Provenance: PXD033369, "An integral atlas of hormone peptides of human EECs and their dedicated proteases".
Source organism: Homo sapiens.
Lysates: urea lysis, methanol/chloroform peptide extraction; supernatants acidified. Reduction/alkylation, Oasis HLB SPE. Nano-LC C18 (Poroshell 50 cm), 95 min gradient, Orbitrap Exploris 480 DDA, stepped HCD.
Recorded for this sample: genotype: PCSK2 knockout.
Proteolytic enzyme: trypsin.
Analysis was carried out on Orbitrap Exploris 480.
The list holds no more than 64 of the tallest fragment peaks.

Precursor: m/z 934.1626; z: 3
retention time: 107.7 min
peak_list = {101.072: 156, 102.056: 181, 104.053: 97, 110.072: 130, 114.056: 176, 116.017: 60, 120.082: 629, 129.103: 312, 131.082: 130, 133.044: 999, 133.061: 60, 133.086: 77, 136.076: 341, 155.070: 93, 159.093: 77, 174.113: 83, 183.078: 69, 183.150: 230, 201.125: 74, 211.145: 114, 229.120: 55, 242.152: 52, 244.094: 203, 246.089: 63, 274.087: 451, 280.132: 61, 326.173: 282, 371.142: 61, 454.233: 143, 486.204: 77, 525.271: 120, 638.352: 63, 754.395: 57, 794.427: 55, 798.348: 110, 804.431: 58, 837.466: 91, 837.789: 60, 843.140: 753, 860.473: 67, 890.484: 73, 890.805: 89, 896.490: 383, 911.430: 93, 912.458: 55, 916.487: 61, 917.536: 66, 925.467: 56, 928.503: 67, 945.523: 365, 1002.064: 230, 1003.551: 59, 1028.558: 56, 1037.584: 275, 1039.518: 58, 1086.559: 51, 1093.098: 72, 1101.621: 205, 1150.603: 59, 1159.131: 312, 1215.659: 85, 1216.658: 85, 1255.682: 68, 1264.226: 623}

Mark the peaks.
m/z 1039.518: y9
m/z 754.395: y13^2
m/z 860.473: y15^2
m/z 1002.064: y18^2
m/z 1037.584: y19^2
m/z 1101.621: y20^2
m/z 1159.131: y21^2
m/z 1215.659: y22^2
m/z 114.056: b1
m/z 274.087: b2
m/z 371.142: b3
m/z 798.348: b7
m/z 911.430: b8
m/z 945.523: b17^2
m/z 129.103: y1-H2O
m/z 1028.558: y19-H2O^2
m/z 1093.098: y20-NH3^2
m/z 1150.603: y21-NH3^2
m/z 1255.682: y23-NH3^2
m/z 246.089: a2
m/z 242.152: internal-AIG
m/z 326.173: internal-PLD
m/z 454.233: internal-PLDQ
m/z 486.204: internal-C(+57.02)PLD
m/z 525.271: internal-PLDQA
m/z 638.352: internal-PLDQAI
m/z 101.072: immonium Q
m/z 102.056: immonium E
m/z 110.072: immonium H
m/z 120.082: immonium F
m/z 133.044: immonium C(cam)
m/z 136.076: immonium Y

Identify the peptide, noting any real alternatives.
  (+42.01)-AC(+57.02)PLDQAIGLLVAIFHKYSGREGDK	secure